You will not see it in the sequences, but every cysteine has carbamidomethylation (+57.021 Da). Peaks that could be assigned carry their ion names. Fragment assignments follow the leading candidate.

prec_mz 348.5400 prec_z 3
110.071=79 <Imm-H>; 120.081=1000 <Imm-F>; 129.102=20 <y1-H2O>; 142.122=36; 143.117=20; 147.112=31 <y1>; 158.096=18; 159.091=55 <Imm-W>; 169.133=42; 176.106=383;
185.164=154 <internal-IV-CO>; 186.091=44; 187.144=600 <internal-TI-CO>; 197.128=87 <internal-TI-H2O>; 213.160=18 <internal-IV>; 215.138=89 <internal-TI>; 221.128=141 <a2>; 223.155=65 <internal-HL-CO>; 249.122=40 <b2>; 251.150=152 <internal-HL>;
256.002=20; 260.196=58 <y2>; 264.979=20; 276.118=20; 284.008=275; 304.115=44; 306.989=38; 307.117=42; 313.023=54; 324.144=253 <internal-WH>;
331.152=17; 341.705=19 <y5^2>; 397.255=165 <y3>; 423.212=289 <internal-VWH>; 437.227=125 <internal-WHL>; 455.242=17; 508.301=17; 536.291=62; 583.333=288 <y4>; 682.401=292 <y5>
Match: FTIVWHLK [99%]
Elemental formula: C53H78N12O10; Monoisotopic mass: 1042.5964 Da; Error: +1.7 ppm; Backbone bonds with an ion: 6 of 7; Protein: Transmembrane protein 87B (TMEM87B, Q96K49); Protein's organism: Homo sapiens; Measured neutral mass: 1042.598 Da; Residues the ladder does not order: F1-T2

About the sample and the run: Species of origin: Homo sapiens. Proteins were proteolysed with trypsin. Dissociation method: HCD.